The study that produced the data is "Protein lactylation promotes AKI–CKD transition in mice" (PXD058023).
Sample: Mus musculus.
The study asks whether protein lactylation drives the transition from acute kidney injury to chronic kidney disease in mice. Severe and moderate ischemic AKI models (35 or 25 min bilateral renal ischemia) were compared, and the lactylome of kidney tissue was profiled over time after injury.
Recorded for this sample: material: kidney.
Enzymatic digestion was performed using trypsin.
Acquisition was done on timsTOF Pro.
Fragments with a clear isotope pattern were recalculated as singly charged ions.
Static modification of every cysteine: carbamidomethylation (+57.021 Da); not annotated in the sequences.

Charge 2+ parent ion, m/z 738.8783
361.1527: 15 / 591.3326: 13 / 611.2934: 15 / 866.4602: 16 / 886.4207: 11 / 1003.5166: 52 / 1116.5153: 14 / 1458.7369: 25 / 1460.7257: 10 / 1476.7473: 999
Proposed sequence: SCLLHQFTEK(hib)K
Confidence: low, 40%
Measured neutral mass: 1475.742 Da
Marked peaks: 1476.7473 parent, 1003.5166 y7, 866.4602 y6, 361.1527 b3, 611.2934 b5, 1116.5153 b9, 591.3326 y4, 886.4207 b7